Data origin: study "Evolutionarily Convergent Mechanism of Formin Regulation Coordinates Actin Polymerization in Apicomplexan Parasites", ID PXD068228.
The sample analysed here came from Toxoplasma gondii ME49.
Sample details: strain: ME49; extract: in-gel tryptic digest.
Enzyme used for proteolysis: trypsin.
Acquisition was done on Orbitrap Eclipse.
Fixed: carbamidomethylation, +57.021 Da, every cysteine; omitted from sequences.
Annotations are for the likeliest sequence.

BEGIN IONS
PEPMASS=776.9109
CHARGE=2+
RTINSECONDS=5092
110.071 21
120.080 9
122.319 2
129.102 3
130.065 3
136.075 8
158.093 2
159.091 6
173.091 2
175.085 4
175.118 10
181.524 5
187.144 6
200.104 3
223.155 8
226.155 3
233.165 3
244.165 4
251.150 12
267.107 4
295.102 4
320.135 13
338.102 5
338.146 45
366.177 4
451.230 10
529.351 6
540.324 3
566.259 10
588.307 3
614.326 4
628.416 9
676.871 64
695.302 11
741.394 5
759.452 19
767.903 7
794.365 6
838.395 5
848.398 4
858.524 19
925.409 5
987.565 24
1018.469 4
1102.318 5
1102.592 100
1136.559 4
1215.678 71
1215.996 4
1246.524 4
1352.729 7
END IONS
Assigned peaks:
110.071  imm H
158.093  y1-NH3+
173.091  a2+
175.118  y1+
223.155  int. HL-CO
251.150  int. HL
267.107  int. EH
320.135  b3-H2O+
338.146  b3+
366.177  int. HLD
451.230  b4+
529.351  y4+
566.259  b5+
628.416  y5+
676.871  y11++
695.302  b6+
741.394  y12++
759.452  y6+
767.903  p-H2O++
794.365  b7+
858.524  y7+
925.409  b8+
987.565  y8+
1102.592  y9+
1215.678  y10+
1352.729  y11+
Putative peptide: AEHLDEVMVQLLR - firm
Modifications: none
Monoisotopic mass: 1551.8079 Da
Intensity explained: 82%
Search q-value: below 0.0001
Measured neutral mass: 1551.807 Da
Order not shown by the fragments: Q10-L12